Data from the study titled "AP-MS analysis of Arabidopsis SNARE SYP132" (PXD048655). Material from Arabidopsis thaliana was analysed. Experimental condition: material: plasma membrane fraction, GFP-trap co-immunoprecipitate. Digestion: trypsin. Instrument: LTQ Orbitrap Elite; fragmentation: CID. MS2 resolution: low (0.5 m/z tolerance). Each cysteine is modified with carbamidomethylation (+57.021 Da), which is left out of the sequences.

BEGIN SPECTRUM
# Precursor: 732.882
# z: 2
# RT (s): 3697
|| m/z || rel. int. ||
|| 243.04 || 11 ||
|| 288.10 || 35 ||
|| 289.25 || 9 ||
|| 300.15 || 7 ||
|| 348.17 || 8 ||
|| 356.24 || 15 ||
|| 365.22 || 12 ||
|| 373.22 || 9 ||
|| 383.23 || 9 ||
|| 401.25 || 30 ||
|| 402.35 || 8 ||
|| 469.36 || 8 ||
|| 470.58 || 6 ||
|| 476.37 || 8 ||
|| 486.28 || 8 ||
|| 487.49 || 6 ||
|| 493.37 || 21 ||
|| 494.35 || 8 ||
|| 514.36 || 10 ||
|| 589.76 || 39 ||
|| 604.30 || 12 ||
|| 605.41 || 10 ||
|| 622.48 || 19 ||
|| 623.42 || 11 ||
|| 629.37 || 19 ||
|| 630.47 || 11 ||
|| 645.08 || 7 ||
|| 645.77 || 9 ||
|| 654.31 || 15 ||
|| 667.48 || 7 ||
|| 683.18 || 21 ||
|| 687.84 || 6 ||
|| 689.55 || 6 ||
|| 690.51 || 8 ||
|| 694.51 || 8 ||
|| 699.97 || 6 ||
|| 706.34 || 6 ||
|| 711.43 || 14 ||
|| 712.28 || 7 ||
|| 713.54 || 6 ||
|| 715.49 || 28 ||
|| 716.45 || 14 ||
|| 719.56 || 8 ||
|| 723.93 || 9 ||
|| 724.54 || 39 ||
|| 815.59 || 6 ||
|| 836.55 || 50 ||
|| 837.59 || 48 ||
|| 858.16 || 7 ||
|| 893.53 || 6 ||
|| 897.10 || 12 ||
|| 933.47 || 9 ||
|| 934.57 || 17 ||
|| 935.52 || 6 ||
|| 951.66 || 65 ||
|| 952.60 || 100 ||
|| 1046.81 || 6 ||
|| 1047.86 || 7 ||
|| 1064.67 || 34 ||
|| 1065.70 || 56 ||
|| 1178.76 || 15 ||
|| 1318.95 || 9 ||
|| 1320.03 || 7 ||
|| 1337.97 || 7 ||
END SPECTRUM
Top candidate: TGELIDTIEKW(diox)K
Certainty: good
Modifications: dioxidation on W11; Theoretical neutral mass: 1463.7508 Da; Intensity explained: 44%; Backbone bonds with an ion: 7 of 11; Measured neutral mass: 1463.749 Da
Labelled peaks:
365.22,y2
493.37,y3
622.48,y4
836.55,y6
951.66,y7
1064.67,y8
589.76,y9(2+)
288.10,b3
401.25,b4
514.36,b5
629.37,b6
348.17,y2-NH3
604.30,y4-H2O
933.47,y7-H2O
934.57,y7-NH3
645.08,y10-H2O(2+)
383.23,b4-H2O
373.22,a4
486.28,a5
815.59,a8
476.37,y3-NH3 or y7(2+)
723.93,precursor-H2O(2+)
402.35,b4 iso1
494.35,y3 iso1
935.52,y7-NH3 iso1